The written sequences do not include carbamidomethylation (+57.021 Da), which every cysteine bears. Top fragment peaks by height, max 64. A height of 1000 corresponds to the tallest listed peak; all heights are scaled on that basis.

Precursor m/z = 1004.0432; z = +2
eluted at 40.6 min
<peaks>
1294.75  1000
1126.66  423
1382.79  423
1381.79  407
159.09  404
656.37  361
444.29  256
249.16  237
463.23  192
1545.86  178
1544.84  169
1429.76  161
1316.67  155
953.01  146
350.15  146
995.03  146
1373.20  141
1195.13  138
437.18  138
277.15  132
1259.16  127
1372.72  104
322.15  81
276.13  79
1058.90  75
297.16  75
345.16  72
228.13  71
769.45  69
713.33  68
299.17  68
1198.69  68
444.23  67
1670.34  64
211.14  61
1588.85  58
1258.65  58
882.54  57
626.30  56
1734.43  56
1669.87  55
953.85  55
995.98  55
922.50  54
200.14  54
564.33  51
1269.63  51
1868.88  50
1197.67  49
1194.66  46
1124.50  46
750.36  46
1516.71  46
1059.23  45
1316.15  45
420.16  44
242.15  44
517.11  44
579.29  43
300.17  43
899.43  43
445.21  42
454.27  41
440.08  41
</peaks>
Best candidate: YIWYSPAPFLLPDGLVR 99%
Monoisotopic mass: 2006.0666 Da | Explained intensity: 61% | Order taken from the database: Y1-I2, P6-A7, P8-F9, P12-D13, G14-R17
Fragment assignments:
159.09: immonium W
211.14: int(LP)
249.16: a2
277.15: b2
300.17: int(IW)
322.15: int(WY-CO)
350.15: int(WY)
437.18: int(WYS)
444.29: y4
463.23: b3
626.30: b4
656.37: y6
713.33: b5
769.45: y7
882.54: y8
995.03: precursor-H2O^2
1126.66: y10
1294.75: y12
1381.79: y13
1382.79: y13 isotope
1544.84: y14

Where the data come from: organism=Homo sapiens. Experimental condition: run type: fraction series; strain: Hep3B; material: cells; health: hepatocellular carcinoma; method: Q Exactive, data-dependent LC-MS/MS; fraction: fraction 21. Fragmentation by HCD.